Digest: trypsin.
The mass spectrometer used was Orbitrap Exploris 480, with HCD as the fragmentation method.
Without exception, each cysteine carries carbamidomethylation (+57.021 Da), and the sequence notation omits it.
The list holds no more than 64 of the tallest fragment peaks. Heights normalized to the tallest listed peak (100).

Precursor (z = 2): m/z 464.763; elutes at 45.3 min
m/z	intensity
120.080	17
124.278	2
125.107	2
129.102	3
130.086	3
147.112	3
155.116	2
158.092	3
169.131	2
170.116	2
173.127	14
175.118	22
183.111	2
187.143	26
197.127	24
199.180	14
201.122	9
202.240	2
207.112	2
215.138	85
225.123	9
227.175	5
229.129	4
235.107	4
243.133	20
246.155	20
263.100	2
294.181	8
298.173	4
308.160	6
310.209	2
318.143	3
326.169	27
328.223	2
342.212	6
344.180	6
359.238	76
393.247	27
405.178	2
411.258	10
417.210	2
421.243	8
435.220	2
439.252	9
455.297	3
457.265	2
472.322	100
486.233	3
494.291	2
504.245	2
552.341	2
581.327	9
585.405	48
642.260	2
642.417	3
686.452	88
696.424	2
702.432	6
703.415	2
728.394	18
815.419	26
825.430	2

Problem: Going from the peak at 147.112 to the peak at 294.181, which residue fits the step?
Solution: The match is phenylalanine (F): gap 147.069, residue mass 147.068.

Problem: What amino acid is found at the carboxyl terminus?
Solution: Lysine, symbol K.

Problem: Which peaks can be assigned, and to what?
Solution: 147.112 y1 +K, 294.181 y2 +F, 393.247 y3 +V, 494.291 y4 +T, 581.327 y5 +S, 728.394 y6 +F, 815.419 y7 +S, 201.122 b2 +LS, 435.220 b4 +FS, 129.102 y1-H2O, 130.086 y1-NH3, 183.111 b2-H2O, 417.210 b4-H2O, 173.127 a2, 120.080 F immonium

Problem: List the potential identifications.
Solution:
- LSFSTVFK [99%]

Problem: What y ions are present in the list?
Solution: y1, y2, y3, y4, y5, y6 and y7.

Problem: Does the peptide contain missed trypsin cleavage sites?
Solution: No missed sites.

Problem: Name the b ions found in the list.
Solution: b2 and b4.

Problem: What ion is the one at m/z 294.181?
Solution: It is y2 at m/z 294.181: the last 2 residues (FK), charge 1+.